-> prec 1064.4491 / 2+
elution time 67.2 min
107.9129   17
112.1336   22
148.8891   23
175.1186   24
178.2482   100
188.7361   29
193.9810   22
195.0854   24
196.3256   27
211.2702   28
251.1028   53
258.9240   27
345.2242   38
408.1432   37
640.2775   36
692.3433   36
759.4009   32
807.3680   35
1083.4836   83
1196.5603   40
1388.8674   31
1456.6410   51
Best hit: DYETYMELFEDMTDAVR (0.99)
Modifications: none; Monoisotopic mass: 2126.8813 Da; Backbone bonds with an ion: 8 of 16; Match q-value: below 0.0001; Observed mass: 2126.884 Da; Residues whose order the peaks leave open: D1-E3, T4-Y5, M6-E7, F9-E10, M12-D14, A15-V16
Peak assignments:
- 1083.4836: y9+
- 251.1028: a2+
- 1456.6410: y12+
- 1196.5603: y10+
- 345.2242: y3+
- 408.1432: b3+
- 692.3433: y6+
- 807.3680: y7+
- 175.1186: y1+

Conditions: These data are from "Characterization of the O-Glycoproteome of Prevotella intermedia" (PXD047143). Species of origin: Prevotella intermedia ATCC 25611 = DSM 20706. Conditions of this sample: strain: ATCC 25611. The digesting enzyme was trypsin. Note that the instrument was Orbitrap Fusion Lumos.